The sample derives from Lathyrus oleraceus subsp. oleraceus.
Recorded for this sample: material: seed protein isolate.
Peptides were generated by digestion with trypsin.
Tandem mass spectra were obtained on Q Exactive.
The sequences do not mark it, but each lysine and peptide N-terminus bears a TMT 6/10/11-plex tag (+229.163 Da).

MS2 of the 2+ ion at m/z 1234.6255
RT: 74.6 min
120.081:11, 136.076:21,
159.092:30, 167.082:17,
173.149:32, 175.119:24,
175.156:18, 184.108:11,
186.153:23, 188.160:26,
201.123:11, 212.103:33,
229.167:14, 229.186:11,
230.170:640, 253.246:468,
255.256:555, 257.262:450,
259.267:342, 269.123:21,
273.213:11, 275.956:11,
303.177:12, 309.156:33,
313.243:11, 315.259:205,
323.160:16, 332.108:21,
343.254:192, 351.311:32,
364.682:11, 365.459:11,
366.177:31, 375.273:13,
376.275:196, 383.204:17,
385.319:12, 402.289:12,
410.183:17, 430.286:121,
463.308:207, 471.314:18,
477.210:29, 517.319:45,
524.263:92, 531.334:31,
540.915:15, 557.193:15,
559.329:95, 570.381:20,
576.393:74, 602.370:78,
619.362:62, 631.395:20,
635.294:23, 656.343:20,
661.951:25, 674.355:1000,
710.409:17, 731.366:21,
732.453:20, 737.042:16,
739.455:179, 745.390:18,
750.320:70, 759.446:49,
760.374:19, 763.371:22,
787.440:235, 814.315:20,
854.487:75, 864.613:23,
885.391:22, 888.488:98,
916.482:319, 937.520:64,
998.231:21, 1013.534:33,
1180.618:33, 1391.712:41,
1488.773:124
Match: ISEDIEPPNGWM[Oxidation]DYLSK
Confidence: confident, 99%
Modified residues: oxidation on M12; Precursor error: +0.7 ppm; Order not shown by the fragments: P8-M12
Identified fragments: 136.076 is immonium Y | 159.092 is immonium W | 184.108 is internal PN-28 | 201.123 is internal LS | 212.103 is internal PN | 230.170 is intact tag | 269.123 is internal PNG | 309.156 is internal PPN | 315.259 is a1 | 332.108 is internal SED | 343.254 is b1 | 366.177 is internal PPNG | 376.275 is y1 | 402.289 is a2 | 430.286 is b2 | 463.308 is y2 | 531.334 is a3 | 559.329 is b3 | 576.393 is y3 | 656.343 is b4-18 | 674.355 is b4 | 739.455 is y4 | 759.446 is a5 | 787.440 is b5 | 854.487 is y5 | 888.488 is a6 | 916.482 is b6 | 937.520 is y6-64 | 1013.534 is b7 | 1180.618 is y8-64 | 1391.712 is y10-64 | 1488.773 is y11-64